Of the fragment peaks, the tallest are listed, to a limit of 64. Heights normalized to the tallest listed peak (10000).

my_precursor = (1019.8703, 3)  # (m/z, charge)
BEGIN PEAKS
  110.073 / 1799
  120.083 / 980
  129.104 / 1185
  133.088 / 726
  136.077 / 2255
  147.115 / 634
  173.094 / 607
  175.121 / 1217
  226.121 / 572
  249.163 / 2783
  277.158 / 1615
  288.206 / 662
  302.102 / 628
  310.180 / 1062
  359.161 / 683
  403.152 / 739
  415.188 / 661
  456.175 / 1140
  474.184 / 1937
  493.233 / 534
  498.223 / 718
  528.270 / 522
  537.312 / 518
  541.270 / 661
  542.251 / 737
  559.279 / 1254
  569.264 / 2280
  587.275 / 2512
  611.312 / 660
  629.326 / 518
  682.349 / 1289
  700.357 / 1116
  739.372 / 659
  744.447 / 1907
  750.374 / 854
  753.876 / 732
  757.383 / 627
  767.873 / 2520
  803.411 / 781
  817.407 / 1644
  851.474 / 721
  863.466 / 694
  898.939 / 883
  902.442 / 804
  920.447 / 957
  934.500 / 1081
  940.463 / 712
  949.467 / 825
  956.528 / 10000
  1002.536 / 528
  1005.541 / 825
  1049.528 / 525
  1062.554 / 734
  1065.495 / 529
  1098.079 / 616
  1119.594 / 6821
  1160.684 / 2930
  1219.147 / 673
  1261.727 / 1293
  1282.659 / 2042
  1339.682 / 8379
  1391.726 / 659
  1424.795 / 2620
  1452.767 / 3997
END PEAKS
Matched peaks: 147.115 -> y1 +K, 310.180 -> y2 +Y, 537.312 -> y4 +NL, 851.474 -> y7 +SNL, 1160.684 -> y10 +PVL, 1261.727 -> y11 +T, 1424.795 -> y12 +Y, 1062.554 -> y18 2+, 1098.079 -> y19 2+ +A, 1219.147 -> y21 2+ +EL, 277.158 -> b2 +YI, 493.233 -> b4 +TD, 750.374 -> b6 +KE, 863.466 -> b7 +L, 934.500 -> b8 +A, 1049.528 -> b9 +N[Deamidated], 767.873 -> b13 2+, 817.407 -> b14 2+ +V, 898.939 -> b15 2+ +Y, 949.467 -> b16 2+ +T, 129.104 -> y1-H2O, 940.463 -> b16-H2O 2+, 249.163 -> a2, 110.073 -> imm H, 136.077 -> imm Y
Peptide: YITDKELAN[Deamidated]GYQHVYTPVLSNLNLYK - 0.95
Elemental formula: C141H213N33O43 | Calculated mass: 3056.5495 Da | Mass error: +12.9 ppm | Share of listed intensity explained: 33% | Backbone bonds with an ion: 15 of 25 | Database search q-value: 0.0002 | Observed mass: 3056.589 Da | Residues the ladder does not order: Y1-I2, T3-D4, G10-H13, P17-L19, S20-L22, N23-L24

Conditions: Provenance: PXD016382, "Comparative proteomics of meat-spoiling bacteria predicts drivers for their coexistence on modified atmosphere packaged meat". Sample conditions: material: bacterial cells; medium: meat simulation medium; time: exponential growth phase. The peptides result from digestion with trypsin. MS instrument: Q Exactive HF-X | fragmentation: HCD.